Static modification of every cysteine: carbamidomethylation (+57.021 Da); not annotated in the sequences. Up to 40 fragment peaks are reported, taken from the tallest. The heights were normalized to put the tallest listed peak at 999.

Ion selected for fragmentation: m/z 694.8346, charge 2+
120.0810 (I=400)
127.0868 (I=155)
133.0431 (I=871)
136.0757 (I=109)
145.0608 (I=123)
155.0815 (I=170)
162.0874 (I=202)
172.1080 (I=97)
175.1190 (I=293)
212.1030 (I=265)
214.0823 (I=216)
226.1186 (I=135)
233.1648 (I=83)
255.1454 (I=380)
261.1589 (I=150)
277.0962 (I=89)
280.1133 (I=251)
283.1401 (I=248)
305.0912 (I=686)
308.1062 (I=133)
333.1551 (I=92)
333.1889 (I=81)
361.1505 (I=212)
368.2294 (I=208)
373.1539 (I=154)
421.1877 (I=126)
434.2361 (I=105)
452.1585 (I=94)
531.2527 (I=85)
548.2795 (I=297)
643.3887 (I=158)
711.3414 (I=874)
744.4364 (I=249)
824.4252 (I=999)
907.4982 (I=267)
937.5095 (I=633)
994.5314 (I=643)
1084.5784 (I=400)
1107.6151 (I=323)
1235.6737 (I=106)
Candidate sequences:
1) SGCFLLYNTGTR	near certain
Modified residues: only the fixed ones
Theoretical neutral mass: 1387.6554 Da
Precursor error: -0.6 ppm
Backbone bonds with an ion: 9 of 11
Neutral mass: 1387.655 Da
Order not shown by the fragments: S1-G2, G10-T11
Peak identities:
175.1190	y1+
333.1889	y3+
434.2361	y4+
548.2795	y5+
711.3414	y6+
824.4252	y7+
937.5095	y8+
1084.5784	y9+
145.0608	b2+
305.0912	b3+
452.1585	b4+
531.2527	y5-NH3+
277.0962	a3+
233.1648	internal FL-CO
261.1589	internal FL
280.1133	internal CF-CO
308.1062	internal CF
421.1877	internal CFL
120.0810	F immonium
133.0431	C(cam) immonium
136.0757	Y immonium

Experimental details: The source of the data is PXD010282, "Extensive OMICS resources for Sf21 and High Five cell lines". Species in the dataset: Spodoptera frugiperda and Trichoplusia ni. Enzyme used for proteolysis: trypsin. Fragment peaks have been charge-reduced to 1+ wherever their charge could be determined.